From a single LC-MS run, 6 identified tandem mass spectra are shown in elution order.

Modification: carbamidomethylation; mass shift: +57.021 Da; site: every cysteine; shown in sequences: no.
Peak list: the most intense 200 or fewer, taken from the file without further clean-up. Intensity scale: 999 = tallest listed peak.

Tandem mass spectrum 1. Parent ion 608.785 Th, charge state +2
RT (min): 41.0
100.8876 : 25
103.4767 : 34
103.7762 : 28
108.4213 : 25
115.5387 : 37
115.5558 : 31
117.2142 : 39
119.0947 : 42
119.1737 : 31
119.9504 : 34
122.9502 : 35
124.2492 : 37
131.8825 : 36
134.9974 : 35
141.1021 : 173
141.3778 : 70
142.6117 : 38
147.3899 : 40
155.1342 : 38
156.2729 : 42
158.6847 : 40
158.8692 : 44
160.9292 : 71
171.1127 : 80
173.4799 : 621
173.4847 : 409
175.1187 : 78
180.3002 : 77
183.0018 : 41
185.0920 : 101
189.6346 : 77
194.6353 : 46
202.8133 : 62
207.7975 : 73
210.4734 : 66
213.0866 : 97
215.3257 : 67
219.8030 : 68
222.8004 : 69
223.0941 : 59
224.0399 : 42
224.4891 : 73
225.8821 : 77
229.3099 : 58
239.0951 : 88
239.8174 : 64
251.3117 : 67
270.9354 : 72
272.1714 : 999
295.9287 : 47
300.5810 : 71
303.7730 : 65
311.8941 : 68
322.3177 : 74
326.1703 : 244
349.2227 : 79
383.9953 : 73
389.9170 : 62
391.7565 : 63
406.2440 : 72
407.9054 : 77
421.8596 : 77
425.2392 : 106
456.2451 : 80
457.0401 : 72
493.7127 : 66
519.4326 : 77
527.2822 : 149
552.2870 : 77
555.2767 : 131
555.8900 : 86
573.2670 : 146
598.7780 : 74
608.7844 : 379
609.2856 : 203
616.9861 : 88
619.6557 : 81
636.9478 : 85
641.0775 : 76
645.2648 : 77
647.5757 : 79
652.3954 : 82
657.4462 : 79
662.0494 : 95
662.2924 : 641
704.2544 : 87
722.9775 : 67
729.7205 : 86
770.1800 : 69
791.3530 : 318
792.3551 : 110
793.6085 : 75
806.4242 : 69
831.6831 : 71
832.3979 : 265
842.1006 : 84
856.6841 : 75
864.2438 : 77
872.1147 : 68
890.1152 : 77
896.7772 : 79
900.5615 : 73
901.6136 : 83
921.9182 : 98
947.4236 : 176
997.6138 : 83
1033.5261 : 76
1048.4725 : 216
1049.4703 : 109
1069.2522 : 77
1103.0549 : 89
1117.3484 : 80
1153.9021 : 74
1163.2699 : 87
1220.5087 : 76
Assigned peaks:
| m/z | ion |
|---|---|
| 141.1021 | a2 |
| 175.1187 | y1 |
| 527.2822 | a6 |
| 555.2767 | b6 |
| 573.2670 | y10^2 |
| 608.7844 | parent^2 |
| 609.2856 | parent^2 isotope |
| 645.2648 | y5-17 |
| 662.2924 | y5 |
| 832.3979 | y7 |
| 947.4236 | y8 |
| 1048.4725 | y9 |
| 1049.4703 | y9 isotope |
Leading candidate: APTDGLPETCR
Match probability: 99%

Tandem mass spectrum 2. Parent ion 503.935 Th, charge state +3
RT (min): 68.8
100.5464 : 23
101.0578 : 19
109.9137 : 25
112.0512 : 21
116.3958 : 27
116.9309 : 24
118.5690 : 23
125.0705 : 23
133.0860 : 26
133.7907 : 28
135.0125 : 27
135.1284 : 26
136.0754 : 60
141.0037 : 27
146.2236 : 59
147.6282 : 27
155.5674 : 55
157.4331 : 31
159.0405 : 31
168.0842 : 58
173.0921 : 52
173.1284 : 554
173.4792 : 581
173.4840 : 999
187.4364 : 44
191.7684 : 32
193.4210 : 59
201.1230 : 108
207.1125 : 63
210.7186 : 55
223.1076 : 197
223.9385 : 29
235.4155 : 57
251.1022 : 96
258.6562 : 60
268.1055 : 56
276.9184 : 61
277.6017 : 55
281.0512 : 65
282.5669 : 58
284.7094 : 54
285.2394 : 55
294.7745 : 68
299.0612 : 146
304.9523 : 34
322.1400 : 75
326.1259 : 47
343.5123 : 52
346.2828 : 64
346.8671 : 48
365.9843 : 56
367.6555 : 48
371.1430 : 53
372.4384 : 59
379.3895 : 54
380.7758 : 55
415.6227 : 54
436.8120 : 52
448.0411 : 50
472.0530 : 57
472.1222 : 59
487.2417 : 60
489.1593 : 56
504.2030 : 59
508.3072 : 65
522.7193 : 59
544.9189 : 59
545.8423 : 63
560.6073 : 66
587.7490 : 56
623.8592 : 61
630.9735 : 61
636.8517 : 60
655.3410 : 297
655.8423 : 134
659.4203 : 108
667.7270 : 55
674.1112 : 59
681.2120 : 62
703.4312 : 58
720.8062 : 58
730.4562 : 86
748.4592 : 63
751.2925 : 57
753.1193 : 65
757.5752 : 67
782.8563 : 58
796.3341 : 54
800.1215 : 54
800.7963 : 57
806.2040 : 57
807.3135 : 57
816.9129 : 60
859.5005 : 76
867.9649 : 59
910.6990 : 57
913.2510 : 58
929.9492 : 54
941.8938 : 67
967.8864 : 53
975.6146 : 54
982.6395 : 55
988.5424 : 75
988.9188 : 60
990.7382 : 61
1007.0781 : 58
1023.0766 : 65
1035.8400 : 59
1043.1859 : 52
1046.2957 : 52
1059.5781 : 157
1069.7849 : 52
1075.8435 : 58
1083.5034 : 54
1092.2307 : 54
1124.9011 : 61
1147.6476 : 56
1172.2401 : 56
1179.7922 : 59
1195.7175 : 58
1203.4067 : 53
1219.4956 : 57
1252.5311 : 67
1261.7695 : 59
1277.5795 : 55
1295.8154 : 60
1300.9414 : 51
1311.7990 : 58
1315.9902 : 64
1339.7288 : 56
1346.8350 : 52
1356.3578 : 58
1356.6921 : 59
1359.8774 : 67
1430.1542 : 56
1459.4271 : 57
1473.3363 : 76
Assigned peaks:
| m/z | ion |
|---|---|
| 136.0754 | immonium Y |
| 173.1284 | a2 |
| 201.1230 | b2 |
| 655.3410 | y12^2 |
| 655.8423 | y12^2 isotope |
| 659.4203 | y6 |
| 730.4562 | y7 |
| 859.5005 | y8 |
| 988.5424 | y9 |
| 1059.5781 | y10 |
Leading candidate: TVSYAEEATAALKR
Match probability: 90%

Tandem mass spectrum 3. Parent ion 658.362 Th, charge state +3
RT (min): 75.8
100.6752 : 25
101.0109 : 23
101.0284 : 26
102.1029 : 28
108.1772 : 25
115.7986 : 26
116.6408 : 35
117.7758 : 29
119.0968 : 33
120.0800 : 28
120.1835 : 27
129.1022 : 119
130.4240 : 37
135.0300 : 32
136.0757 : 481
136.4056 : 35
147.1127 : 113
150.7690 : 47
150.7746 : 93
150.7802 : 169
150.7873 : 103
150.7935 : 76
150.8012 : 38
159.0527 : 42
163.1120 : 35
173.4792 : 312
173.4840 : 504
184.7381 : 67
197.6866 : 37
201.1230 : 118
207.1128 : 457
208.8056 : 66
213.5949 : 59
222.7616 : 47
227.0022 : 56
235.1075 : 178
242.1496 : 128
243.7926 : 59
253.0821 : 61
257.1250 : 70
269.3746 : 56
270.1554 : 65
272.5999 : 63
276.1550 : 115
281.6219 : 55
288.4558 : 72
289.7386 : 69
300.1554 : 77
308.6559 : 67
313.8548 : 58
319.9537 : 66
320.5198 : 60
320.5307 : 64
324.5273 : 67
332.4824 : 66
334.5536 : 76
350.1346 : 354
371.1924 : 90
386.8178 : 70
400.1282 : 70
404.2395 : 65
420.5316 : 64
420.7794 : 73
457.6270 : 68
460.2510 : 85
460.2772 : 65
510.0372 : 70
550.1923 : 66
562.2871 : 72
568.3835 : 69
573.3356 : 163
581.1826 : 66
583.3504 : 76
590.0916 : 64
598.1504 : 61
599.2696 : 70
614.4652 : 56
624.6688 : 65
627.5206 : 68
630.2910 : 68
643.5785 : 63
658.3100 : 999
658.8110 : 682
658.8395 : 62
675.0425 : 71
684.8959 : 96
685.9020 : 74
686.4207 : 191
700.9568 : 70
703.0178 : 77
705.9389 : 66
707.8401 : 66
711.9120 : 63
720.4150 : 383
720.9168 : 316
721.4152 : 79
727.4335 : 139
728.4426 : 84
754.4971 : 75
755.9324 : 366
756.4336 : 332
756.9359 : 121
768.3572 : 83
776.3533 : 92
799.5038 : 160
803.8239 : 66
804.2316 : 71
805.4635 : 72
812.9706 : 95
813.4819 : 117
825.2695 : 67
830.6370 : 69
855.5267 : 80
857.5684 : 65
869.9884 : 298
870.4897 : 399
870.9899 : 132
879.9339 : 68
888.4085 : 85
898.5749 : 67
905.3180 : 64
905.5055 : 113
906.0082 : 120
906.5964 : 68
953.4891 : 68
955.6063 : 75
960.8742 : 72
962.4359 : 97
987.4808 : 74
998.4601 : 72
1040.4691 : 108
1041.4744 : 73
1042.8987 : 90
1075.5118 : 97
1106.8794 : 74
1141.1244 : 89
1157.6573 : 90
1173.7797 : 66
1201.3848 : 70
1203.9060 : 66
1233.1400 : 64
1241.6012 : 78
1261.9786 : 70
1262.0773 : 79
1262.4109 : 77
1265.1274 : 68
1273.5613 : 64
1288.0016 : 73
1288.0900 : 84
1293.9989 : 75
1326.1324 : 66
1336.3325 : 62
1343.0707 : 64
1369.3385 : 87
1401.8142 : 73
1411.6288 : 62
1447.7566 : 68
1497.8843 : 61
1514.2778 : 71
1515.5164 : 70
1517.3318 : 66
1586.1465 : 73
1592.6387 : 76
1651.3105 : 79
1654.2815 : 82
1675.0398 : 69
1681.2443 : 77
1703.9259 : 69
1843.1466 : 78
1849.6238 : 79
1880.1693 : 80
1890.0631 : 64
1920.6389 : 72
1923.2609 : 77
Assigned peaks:
| m/z | ion |
|---|---|
| 129.1022 | y1-18 |
| 136.0757 | immonium Y |
| 147.1127 | y1 |
| 207.1128 | a2 |
| 235.1075 | b2 |
| 257.1250 | AAN internal |
| 300.1554 | ADL internal |
| 350.1346 | b3 |
| 371.1924 | ADLA internal |
| 460.2772 | y4 |
| 583.3504 | y11-18^2 |
| 684.8959 | y13^2 |
| 720.4150 | y14^2 |
| 720.9168 | y14^2 isotope |
| 721.4152 | y14^2 2nd isotope |
| 727.4335 | y7 |
| 728.4426 | y7 isotope |
| 755.9324 | y15^2 |
| 756.4336 | y15^2 isotope |
| 756.9359 | y15^2 2nd isotope |
| 855.5267 | y8 |
| 869.9884 | y17^2 |
| 870.4897 | y17^2 isotope |
| 870.9899 | y17^2 2nd isotope |
| 905.5055 | y18^2 |
| 906.0082 | y18^2 isotope |
Leading candidate: YADLAAANQTVKPVAEAIK
Match probability: 99%
Another precursor seems to contribute: ECQVLILSPTR (2+, m/z 658.36): y4 460.2510, y5 573.3356, b5 630.2910, y6 686.4207, y7 799.5038, y8 898.5749

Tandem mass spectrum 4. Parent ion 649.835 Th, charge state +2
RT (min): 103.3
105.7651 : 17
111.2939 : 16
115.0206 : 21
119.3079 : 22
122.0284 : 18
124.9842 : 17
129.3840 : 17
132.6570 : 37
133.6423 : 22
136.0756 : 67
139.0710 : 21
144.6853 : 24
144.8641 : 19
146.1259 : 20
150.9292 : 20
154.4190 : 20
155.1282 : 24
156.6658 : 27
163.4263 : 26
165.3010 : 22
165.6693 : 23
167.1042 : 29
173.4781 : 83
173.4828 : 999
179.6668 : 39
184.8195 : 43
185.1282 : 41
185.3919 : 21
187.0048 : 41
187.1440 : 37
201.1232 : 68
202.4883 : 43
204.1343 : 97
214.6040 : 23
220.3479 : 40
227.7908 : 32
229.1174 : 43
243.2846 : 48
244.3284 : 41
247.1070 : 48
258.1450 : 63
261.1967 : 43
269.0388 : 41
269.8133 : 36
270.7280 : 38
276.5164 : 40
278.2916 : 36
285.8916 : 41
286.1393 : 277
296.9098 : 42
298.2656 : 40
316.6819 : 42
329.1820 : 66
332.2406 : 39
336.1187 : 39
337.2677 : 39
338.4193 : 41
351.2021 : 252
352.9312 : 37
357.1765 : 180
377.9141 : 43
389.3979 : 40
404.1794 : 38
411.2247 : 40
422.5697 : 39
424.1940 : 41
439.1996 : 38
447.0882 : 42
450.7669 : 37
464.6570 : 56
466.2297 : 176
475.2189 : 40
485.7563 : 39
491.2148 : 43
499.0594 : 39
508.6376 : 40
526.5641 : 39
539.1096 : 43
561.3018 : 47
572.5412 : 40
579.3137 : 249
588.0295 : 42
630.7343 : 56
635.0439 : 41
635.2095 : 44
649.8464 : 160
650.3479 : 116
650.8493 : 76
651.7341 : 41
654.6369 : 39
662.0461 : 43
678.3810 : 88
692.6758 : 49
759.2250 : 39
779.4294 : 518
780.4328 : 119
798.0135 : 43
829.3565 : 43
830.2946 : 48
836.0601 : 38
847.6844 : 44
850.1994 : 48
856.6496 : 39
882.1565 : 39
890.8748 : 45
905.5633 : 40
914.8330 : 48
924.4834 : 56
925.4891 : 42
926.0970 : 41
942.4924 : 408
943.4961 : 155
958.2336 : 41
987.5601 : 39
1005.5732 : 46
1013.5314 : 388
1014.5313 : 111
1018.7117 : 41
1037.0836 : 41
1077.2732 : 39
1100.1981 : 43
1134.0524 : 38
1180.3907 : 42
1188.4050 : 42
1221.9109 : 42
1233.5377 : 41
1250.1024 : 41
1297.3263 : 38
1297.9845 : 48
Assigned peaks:
| m/z | ion |
|---|---|
| 136.0756 | immonium Y |
| 204.1343 | y2 |
| 258.1450 | a3 |
| 286.1393 | b3 |
| 329.1820 | a4 |
| 351.2021 | y3 |
| 357.1765 | b4 |
| 466.2297 | y4 |
| 561.3018 | y5-18 |
| 579.3137 | y5 |
| 678.3810 | y6 |
| 779.4294 | y7 |
| 780.4328 | y7 isotope |
| 924.4834 | y8-18 |
| 925.4891 | y8-18 isotope |
| 942.4924 | y8 |
| 943.4961 | y8 isotope |
| 1013.5314 | y9 |
| 1014.5313 | y9 isotope |
Leading candidate: GDIAYTVLDFGK
Match probability: 99%

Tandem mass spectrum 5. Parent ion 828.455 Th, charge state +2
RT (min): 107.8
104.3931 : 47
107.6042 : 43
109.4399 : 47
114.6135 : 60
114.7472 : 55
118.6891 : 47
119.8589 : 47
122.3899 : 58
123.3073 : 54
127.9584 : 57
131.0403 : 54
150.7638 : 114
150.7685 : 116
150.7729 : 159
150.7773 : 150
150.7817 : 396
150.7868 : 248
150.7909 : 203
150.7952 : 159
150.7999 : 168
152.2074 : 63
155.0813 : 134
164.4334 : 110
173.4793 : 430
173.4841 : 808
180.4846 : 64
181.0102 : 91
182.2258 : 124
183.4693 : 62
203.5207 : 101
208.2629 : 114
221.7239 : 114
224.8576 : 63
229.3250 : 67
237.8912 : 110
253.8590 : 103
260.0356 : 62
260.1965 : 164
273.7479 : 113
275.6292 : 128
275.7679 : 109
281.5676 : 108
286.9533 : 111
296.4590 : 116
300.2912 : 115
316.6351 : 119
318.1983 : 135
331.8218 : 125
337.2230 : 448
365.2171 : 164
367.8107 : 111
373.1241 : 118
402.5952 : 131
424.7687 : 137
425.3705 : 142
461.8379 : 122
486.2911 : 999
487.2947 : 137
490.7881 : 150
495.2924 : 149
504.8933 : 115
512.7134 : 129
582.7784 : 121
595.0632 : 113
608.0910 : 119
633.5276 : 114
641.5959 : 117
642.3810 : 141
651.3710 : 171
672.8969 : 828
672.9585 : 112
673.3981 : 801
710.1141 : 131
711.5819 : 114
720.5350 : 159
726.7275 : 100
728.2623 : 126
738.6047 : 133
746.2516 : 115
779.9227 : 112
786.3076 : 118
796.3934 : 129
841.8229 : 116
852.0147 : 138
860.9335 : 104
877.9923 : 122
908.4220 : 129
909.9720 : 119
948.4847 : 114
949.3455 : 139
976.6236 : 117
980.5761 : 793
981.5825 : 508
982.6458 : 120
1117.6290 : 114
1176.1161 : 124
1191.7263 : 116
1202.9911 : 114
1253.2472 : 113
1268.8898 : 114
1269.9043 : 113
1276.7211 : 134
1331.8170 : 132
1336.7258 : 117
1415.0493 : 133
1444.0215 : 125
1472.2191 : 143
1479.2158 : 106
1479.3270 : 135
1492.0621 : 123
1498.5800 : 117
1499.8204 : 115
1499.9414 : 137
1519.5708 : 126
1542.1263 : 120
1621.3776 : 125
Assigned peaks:
| m/z | ion |
|---|---|
| 155.0813 | a2 |
| 260.1965 | y2 |
| 486.2911 | y4 |
| 487.2947 | y4 isotope |
| 490.7881 | y9^2 |
| 642.3810 | y6 |
| 672.8969 | y13^2 |
| 673.3981 | y13^2 isotope |
| 980.5761 | y9 |
| 981.5825 | y9 isotope |
Leading candidate: [-17.0265]-QAEPGPLPQLGVPELK
Match probability: 90%

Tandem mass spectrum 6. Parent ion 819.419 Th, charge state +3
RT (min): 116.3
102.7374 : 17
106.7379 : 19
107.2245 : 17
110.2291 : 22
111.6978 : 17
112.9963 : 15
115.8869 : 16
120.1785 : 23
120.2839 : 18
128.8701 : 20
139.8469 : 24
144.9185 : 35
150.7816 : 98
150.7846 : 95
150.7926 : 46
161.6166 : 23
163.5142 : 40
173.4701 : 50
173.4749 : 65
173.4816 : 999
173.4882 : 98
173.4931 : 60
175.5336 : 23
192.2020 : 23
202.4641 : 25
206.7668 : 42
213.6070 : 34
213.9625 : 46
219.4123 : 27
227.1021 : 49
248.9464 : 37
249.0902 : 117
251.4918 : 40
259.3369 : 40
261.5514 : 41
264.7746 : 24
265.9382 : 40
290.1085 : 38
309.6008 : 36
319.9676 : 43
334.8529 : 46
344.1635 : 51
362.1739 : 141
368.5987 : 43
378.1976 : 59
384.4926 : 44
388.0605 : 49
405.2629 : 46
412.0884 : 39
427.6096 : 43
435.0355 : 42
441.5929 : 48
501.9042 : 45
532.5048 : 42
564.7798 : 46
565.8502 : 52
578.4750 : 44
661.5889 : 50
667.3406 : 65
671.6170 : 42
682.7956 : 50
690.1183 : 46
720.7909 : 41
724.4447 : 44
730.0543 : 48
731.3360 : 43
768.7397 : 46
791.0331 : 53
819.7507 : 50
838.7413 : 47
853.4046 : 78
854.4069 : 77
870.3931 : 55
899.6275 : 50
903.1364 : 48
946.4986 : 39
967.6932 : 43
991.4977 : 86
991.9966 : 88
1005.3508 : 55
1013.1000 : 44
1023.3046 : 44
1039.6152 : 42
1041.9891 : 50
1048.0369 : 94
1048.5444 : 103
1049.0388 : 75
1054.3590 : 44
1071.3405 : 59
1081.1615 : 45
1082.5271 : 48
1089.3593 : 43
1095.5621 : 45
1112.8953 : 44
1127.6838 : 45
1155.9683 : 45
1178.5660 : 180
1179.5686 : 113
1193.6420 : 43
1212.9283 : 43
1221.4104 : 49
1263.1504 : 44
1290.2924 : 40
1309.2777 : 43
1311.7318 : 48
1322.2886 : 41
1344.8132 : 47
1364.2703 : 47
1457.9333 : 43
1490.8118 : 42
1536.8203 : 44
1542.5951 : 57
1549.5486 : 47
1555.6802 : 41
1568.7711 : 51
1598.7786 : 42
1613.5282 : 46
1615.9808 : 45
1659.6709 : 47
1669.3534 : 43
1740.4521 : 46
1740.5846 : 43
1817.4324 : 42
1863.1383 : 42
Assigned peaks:
| m/z | ion |
|---|---|
| 249.0902 | b2 |
| 344.1635 | b3-18 |
| 362.1739 | b3 |
| 378.1976 | y4 |
| 667.3406 | y7 |
| 853.4046 | y9 |
| 854.4069 | y9 isotope |
| 991.4977 | y19^2 |
| 991.9966 | y19^2 isotope |
| 1048.0369 | y20^2 |
| 1048.5444 | y20^2 isotope |
| 1049.0388 | y20^2 2nd isotope |
| 1178.5660 | y12 |
| 1179.5686 | y12 isotope |
| 1311.7318 | b12-64 |
| 1568.7711 | y15 |
Leading candidate: M[+15.9949]TILNSLVDKFPEVGEAFASGSK
Match probability: 90%

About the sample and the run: Organism(s): Chlamydomonas reinhardtii. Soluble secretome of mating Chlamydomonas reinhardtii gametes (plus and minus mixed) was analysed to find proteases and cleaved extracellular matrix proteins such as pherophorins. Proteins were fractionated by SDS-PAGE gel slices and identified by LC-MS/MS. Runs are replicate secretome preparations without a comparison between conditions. Experimental condition: material: soluble secretome of mating gametes; extract: SDS-PAGE gel slice, tryptic digest. The proteins underwent trypsin digestion. MS instrument: Orbitrap Fusion | fragmentation: HCD.